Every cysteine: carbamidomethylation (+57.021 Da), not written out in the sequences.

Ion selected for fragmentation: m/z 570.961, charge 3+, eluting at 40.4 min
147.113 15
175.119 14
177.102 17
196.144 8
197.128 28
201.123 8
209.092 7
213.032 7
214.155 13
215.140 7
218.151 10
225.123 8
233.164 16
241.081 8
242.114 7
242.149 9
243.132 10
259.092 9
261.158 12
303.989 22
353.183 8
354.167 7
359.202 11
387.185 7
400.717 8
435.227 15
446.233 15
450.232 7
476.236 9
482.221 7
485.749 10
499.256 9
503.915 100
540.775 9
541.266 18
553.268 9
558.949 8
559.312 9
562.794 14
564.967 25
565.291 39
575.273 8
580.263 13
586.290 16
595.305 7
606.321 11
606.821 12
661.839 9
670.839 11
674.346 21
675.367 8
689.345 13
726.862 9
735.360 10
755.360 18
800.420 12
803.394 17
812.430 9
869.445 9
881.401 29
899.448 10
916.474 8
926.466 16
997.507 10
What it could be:
1. QLEELQASHTDLQAK - 99%
Calculated monoisotopic mass: 1709.8584 Da
Precursor neutral mass: 1709.861 Da
Residues the ladder does not order: Q1-L2, L5-Q6, T10-Q13
Identified fragments:
| m/z | ion |
|---|---|
| 147.113 | y1 |
| 201.123 | y2-NH3 |
| 214.155 | a2 |
| 218.151 | y2 |
| 225.123 | b2-NH3 |
| 242.149 | b2 |
| 353.183 | b3-H2O |
| 354.167 | b3-NH3 |
| 450.232 | y8 2+ |
| 482.221 | b4-H2O |
| 485.749 | y9 2+ |
| 540.775 | y10-H2O 2+ |
| 541.266 | y10-NH3 2+ |
| 564.967 | precursor-H2O 3+ |
| 565.291 | precursor-NH3 3+ |
| 595.305 | b5-H2O |
| 606.321 | y11 2+ |
| 606.821 | y11 2+ M+1 |
| 661.839 | y12-H2O 2+ |
| 670.839 | y12 2+ |
| 675.367 | y6 |
| 726.862 | y13-NH3 2+ |
| 735.360 | y13 2+ |
| 812.430 | b7 |
| 899.448 | b8 |
Another precursor seems to contribute: EPIEDLSPSR/2 at m/z 571.79, with y1 175.119, y3 359.202, y4 446.233, y6 674.346, y7 803.394, y8 916.474

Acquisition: The sample analysed here came from Bos taurus. The study asks how a high versus moderate plane of nutrition from 2 to 12 weeks of age affects the proteome of the hypothalamic arcuate nucleus in dairy bull calves, in the context of earlier reproductive development. Arcuate nucleus tissue was collected at 12 weeks of age from calves in both diet groups and analysed by label-free proteomics, alongside miRNA and mRNA sequencing. Recorded for this sample: material: hypothalamic arcuate nucleus. Proteolytic enzyme: trypsin. Instrument: Q Exactive HF (fragmentation by HCD).